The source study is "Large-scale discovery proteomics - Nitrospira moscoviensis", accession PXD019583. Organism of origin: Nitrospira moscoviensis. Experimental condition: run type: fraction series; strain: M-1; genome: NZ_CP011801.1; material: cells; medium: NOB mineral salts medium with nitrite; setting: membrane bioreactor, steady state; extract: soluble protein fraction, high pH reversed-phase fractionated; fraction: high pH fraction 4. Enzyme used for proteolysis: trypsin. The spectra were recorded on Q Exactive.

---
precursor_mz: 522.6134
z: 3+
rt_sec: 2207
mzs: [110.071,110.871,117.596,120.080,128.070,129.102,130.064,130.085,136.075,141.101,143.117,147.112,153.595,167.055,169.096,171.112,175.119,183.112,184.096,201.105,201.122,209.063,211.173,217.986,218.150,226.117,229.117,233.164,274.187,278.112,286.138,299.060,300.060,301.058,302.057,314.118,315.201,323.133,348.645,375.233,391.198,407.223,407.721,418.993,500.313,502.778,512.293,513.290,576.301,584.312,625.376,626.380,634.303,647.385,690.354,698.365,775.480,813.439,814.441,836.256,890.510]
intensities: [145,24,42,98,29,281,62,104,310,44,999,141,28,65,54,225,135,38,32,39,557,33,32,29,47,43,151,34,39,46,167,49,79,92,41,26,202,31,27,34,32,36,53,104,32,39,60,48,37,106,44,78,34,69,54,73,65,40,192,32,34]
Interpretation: GIDLYNDKFGKPAK [99%]
Error: -4.2 ppm; Matched intensity: 63%; Backbone bonds with an ion: 11 of 13; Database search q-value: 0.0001; Protein's organism: Nitrospira moscoviensis; Residues the ladder does not order: G1-I2, G10-K11
What each peak is: 120.08: imm. F; 129.10: y1-H2O+; 130.09: y1-NH3+; 136.08: imm. Y; 141.10: int(PA-CO); 143.12: a2+; 147.11: y1+; 169.10: int(PA); 171.11: b2+; 201.12: y2-NH3+; 218.15: y2+; 278.11: int(YN); 286.14: b3+; 315.20: y3+; 391.20: int(LYN); 500.31: y5+; 502.78: y9++; 584.31: y10++; 647.39: y6+; 698.37: y12++; 775.48: y7+; 890.51: y8+
Apparently also in the isolation window: DIGMLHTVR, charge 2, m/z 521.28; its peaks: 175.12: y1+; 229.12: b2+; 274.19: y2+; 375.23: y3+; 512.29: y4+; 625.38: y5+; 813.44: y7+